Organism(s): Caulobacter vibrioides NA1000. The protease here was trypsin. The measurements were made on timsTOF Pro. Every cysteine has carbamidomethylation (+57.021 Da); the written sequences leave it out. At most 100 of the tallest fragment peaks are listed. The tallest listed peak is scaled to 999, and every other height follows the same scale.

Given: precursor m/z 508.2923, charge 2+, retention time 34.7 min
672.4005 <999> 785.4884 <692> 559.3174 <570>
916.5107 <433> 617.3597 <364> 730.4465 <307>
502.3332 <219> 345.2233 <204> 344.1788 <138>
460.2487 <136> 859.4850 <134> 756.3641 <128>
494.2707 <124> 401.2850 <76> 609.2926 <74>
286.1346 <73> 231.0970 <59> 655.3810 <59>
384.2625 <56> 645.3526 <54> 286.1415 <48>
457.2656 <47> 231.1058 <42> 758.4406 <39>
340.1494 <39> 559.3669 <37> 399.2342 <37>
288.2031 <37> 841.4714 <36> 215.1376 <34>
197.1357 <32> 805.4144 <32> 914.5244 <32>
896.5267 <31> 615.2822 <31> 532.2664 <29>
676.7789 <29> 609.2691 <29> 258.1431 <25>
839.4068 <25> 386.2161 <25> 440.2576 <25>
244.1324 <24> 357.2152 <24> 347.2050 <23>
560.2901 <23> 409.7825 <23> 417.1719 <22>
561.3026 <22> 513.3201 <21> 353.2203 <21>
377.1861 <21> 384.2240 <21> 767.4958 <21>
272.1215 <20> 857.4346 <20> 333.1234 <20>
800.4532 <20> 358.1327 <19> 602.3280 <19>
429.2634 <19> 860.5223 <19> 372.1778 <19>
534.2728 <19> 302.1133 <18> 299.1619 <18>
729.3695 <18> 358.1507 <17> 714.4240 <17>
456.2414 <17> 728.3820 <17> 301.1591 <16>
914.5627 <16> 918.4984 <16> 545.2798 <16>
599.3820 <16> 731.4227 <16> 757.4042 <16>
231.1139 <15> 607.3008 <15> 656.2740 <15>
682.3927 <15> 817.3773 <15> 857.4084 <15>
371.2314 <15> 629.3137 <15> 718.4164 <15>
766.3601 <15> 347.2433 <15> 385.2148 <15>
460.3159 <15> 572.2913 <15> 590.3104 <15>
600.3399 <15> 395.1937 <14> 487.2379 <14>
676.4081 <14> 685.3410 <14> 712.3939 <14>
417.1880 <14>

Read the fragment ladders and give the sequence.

With a charge of 2+, the precursor at m/z 508.2923 amounts to 1014.570 Da as a neutral molecule.

In the y series, reading runs from the C-terminus and begins at water plus a proton (19.018):
y2 288.2031: +269.1853 = possibly L/I + R
y3 345.2233: +57.0202 = G
y4 460.2487: +115.0254 = D
y5 559.3174: +99.0687 = V
y6 672.4005: +113.0831 = L/I
y7 785.4884: +113.0879 = L/I
y8 914.5244: +129.0360 = E
The last y ion falls 101.05 short of MH+, which corresponds to T

b ladder, starting at 1.007 for a proton, read from the N-terminus:
b2 231.0970: +230.0897 = possibly E + T, or M + V
b3 344.1788: +113.0818 = L/I
b4 457.2656: +113.0868 = L/I
b? 728.3820: +271.1164 = possibly D + R
b? 841.4714: +113.0894 = L/I
Step from the final b ion to the whole peptide (MH+ - H2O): 156.10 = R

Peptide matched to the spectrum: TEILVDGLR, computed mass 1014.571 Da. Telling L from I takes more than these masses.

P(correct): 99%
Explained peaks:
ion	m/z
y6	672.4005
y7	785.4884
y5	559.3174
y3	345.2233
b3	344.1788
y4	460.2487
b2	231.0970
y6-NH3	655.3810
b4	457.2656
y2	288.2031
b8	841.4714
y8	914.5244
y8-H2O	896.5267
internal VDG	272.1215
b7	728.3820
Probable co-eluting peptide: VGEIDTLIR (2+), giving b3 286.1415, y3 401.2850, y4 502.3332, y5 617.3597, y6 730.4465, y7 859.4850, y8 916.5107